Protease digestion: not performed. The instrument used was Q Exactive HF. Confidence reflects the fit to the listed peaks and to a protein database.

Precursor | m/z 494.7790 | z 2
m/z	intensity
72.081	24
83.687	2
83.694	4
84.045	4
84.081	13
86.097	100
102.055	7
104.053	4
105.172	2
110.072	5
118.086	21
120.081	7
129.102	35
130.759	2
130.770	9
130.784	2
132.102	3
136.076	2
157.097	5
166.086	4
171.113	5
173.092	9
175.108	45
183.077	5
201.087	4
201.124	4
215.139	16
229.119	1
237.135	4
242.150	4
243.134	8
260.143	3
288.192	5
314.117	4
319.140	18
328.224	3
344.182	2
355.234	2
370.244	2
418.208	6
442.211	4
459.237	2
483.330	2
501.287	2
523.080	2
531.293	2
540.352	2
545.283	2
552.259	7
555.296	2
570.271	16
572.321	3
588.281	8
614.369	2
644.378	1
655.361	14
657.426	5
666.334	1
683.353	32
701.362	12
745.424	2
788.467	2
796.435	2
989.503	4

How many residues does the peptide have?
9 residues long.

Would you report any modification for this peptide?
No, nothing to report.

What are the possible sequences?
EAMKQILGV
Est. probability: 99%

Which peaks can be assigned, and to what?
118.086 (y1), 175.108 (y2), 288.192 (y3), 657.426 (y6), 788.467 (y7), 201.087 (b2), 588.281 (b5), 701.362 (b6), 157.097 (y2-H2O), 183.077 (b2-H2O), 314.117 (b3-H2O), 442.211 (b4-H2O), 570.271 (b5-H2O), 683.353 (b6-H2O), 796.435 (b7-H2O), 102.055 (a1), 173.092 (a2), 171.113 (internal-LG), 242.150 (internal-QI), 260.143 (internal-MK), 355.234 (internal-QIL), 370.244 (internal-KQI), 459.237 (internal-AMKQ), 483.330 (internal-KQIL), 501.287 (internal-MKQI), 72.081 (imm. V), 84.045 (imm. E-H2O), 84.081 (imm. K-NH3), 86.097 (imm. L/I), 104.053 (imm. M)

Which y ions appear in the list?
y1, y2, y3, y6 and y7.

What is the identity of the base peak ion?
The ion imm. L/I gives the peak at m/z 86.097; it corresponds to the immonium ion of leucine or isoleucine.

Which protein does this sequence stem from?
Caprin-1 (CAPRIN1, Q14444), residues 52 to 60.